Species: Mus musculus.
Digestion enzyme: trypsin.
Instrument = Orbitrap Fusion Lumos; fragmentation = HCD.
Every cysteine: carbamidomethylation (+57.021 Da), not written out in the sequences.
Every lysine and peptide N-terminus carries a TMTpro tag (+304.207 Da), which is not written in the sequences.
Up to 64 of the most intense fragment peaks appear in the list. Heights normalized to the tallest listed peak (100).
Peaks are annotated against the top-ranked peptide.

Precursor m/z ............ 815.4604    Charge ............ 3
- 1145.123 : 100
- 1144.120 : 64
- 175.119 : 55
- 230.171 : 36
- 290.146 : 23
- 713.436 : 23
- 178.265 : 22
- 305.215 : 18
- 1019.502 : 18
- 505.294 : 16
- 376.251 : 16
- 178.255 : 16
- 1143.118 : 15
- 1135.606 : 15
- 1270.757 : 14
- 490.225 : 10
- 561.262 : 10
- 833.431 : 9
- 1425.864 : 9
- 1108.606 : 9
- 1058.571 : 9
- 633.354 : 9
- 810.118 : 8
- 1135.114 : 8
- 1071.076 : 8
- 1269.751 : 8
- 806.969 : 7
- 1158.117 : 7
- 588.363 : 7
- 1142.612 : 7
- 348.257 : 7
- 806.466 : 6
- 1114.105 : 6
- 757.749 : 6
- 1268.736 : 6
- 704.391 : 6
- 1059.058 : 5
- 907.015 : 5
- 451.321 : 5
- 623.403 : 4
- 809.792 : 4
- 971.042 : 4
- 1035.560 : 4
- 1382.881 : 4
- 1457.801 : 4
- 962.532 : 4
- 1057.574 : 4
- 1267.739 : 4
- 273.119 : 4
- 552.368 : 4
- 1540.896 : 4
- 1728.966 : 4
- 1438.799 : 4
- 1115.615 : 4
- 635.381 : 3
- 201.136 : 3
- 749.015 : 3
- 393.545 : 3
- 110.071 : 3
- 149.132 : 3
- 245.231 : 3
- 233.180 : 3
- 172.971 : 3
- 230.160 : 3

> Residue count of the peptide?
14 residues.

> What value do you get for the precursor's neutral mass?
That works out to 2443.359 Da: (m/z − 1.00728) × 3.

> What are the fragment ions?
175.119 y1 +R, 290.146 y2 +D, 490.225 y4 +AE, 561.262 y5 +A, 1425.864 y7 +KK, 713.436 y7(2+), 1540.896 y8 +D, 806.466 y9(2+) +A, 376.251 b1 +A, 505.294 b2 +E, 633.354 b3 +Q, 704.391 b4 +A, 833.431 b5 +E, 1019.502 b7 +AD, 273.119 y2-NH3, 348.257 a1, 305.215 tag ion, 806.969 y9(2+)+i

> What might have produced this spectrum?
AEQAEADKKAAEDR - 99%